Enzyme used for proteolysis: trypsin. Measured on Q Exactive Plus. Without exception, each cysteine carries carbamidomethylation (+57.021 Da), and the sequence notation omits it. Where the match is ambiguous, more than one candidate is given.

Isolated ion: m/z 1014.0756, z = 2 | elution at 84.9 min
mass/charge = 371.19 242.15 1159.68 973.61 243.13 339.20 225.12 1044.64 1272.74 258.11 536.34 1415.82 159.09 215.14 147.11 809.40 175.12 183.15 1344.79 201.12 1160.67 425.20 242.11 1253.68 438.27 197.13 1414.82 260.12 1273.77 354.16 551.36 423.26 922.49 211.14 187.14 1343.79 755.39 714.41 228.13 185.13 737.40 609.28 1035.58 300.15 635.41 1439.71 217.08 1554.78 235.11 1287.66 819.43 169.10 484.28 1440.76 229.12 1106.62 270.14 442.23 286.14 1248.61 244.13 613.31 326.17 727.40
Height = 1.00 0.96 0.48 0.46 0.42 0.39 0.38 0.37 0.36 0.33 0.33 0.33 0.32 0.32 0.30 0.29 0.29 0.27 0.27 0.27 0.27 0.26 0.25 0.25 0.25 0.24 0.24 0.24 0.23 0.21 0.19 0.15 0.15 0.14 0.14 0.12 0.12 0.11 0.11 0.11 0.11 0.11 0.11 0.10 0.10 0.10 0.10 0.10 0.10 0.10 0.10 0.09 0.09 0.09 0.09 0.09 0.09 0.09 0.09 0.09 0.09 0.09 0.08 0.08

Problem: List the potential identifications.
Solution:
1. LQELEAALDAPLQVLYLK, 0.99

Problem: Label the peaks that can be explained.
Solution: 371.19: b3 | 242.15: b2 | 1159.68: y10 | 973.61: y8 | 243.13: int. EL | 339.20: int. PLQ | 225.12: b2-NH3 | 1044.64: y9 | 258.11: int. QE | 536.34: y4 | 1415.82: y13 isotope | 215.14: int. EL-CO | 147.11: y1 | 183.15: int. PL-CO | 201.12: int. LD-CO | 438.27: int. PLQV | 1414.82: y13 | 354.16: b3-NH3 | 423.26: y3 | 211.14: int. PL | 1343.79: y12 | 755.39: b7 | 228.13: int. QV | 185.13: int. AL | 300.15: int. ALD | 635.41: y5 | 169.10: int. AP | 484.28: b4 | 229.12: int. LD | 613.31: b5

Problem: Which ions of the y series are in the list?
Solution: y1, y3, y4, y5, y8, y9, y10, y12 and y13.

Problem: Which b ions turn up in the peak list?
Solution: b2, b3, b4, b5 and b7.

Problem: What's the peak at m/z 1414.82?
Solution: For m/z 1414.82, the assignment is y13: the last 13 residues (AALDAPLQVLYLK), charge 1+.

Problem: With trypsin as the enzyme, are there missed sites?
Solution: Missed cleavages: none.